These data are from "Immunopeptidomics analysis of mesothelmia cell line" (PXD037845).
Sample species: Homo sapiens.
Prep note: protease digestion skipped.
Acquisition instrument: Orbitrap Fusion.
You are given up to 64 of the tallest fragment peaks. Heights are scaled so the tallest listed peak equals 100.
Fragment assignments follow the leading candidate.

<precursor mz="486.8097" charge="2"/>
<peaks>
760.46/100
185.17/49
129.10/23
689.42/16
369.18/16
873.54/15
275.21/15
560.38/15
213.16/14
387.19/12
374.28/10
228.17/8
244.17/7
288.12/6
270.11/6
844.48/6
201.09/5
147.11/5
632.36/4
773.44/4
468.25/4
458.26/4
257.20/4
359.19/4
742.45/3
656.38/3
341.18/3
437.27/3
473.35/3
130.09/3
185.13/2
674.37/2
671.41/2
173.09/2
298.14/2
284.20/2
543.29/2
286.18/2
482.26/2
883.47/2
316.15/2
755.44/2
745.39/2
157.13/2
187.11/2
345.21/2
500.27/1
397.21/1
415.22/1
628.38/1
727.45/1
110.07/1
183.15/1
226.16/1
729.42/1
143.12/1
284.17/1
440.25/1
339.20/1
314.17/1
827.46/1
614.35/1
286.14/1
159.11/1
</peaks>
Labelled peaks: 129.10: y1-H2O, 130.09: y1-NH3, 147.11: y1, 157.13: internal-IA-CO, 159.11: internal-SV-CO, 173.09: internal-AE-CO, 185.13: internal-IA, 185.17: a2, 187.11: internal-SV, 201.09: internal-AE, 213.16: b2, 228.17: internal-VK, 257.20: y2-H2O, 270.11: internal-AES-H2O, 275.21: y2, 284.20: b3, 286.18: internal-SVV, 288.12: internal-AES, 298.14: internal-ESV-H2O, 314.17: internal-IAE, 316.15: internal-ESV, 345.21: y6++, 374.28: y3, 387.19: internal-AESV, 415.22: internal-ESVV, 437.27: y8++, 473.35: y4, 482.26: b5-H2O, 500.27: b5, 560.38: y5, 671.41: y6-H2O, 689.42: y6, 742.45: y7-H2O, 760.46: y7, 873.54: y8
Sequence: VIAESVVKK [high]
Modifications: none
Elemental formula: C44H81N11O13
Monoisotopic mass: 971.6015 Da
Share of listed intensity explained: 81%
Bonds covered: 8 of 8
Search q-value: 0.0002
Species: Homo sapiens
Measured neutral mass: 971.605 Da
Order not fixed by the main ion series: none